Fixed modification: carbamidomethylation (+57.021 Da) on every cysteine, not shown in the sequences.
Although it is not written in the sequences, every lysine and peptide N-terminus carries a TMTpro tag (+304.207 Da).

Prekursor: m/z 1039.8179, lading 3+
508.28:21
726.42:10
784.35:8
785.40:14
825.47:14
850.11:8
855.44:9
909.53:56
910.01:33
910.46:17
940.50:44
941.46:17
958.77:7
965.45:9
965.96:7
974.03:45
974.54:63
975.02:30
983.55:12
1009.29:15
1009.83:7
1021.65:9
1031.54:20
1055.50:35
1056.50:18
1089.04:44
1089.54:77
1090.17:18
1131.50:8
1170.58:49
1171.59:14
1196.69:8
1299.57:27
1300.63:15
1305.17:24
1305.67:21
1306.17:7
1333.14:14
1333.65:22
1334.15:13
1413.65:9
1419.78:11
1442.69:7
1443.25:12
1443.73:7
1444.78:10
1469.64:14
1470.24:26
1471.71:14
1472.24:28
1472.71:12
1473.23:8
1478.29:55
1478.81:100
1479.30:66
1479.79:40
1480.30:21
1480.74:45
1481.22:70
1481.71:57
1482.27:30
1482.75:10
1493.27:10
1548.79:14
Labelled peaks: 508.28 y4+, 784.35 y6+ +FE, 855.44 y7+ +A, 983.55 y8+ +Q, 1419.78 y11+ +YCI, 1548.79 y12+ +E, 909.53 y14++ +LR, 974.03 y15++ +E, 1031.54 y16++ +D, 1089.04 y17++ +D, 1333.14 y21++, 726.42 b3+ +FCN, 825.47 b4+ +V, 940.50 b5+ +D, 1055.50 b6+ +D, 1170.58 b7+ +D, 1299.57 b8+ +E, 1131.50 b15++, 1305.17 b18++ +AFE, 1471.71 b21++ +SFV, 941.46 b5+ 13C, 1056.50 b6+ 13C, 1171.59 b7+ 13C, 1300.63 b8+ 13C
Best hit: FCNVDDDELREYCIQAFESFVR selected as M+1
ID confidence: 90%
Intensity explained: 35% | Bond coverage: 14 of 21 | Protein: Cullin associated and neddylation dissociated 1 (CAND1, H9EMN0) | Organism: Macaca mulatta | Measured neutral mass: 3116.432 Da (M+1 peak) | Order not fixed by the main ion series: C2-N3, L9-R10, Y12-I14, F17-E18, S19-V21

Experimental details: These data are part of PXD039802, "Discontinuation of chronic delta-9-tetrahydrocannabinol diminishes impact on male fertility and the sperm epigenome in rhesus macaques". In terms of species, the sample is from Macaca mulatta. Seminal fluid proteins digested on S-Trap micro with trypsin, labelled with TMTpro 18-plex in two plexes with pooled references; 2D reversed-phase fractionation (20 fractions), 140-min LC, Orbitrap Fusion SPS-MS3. Recorded for this sample: run type: fraction series; material: seminal fluid; mixed conditions: pre-THC, moderate THC, heavy THC and post-discontinuation samples plus pooled reference. For digestion, trypsin was used. MS/MS acquired on Orbitrap Fusion. Fragment masses are of low resolution, good to about 0.5 m/z.